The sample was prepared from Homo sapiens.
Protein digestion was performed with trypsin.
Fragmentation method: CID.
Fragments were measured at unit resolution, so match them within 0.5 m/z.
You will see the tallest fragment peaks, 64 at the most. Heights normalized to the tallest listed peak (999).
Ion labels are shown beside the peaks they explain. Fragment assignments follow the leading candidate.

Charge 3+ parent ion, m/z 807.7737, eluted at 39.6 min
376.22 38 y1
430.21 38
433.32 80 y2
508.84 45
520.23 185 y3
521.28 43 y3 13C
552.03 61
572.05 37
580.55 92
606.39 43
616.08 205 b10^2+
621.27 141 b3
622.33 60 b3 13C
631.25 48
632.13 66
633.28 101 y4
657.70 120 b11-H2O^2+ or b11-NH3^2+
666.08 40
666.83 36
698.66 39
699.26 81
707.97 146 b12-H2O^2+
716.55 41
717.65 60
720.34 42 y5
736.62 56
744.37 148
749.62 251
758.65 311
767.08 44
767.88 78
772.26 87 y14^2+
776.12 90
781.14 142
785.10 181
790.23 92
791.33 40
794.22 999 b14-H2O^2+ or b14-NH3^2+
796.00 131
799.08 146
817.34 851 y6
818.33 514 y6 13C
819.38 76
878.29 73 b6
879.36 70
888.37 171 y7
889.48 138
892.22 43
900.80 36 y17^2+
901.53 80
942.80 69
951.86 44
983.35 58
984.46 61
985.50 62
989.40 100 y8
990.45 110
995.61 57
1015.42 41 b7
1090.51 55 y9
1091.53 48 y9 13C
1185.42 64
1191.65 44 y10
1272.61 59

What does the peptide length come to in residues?
20 residues.

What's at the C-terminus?
That is lysine (K).

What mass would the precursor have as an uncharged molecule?
It is 2420.299 Da, since (m/z − 1.00728) × 3 gives that value.

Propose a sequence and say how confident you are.
[TMT6plex]-YLDSGIHSGATTTAPSLSGK[TMT6plex] [high, 99%]

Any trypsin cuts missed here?
No missed sites.

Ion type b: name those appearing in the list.
b3, b6, b7 and b10.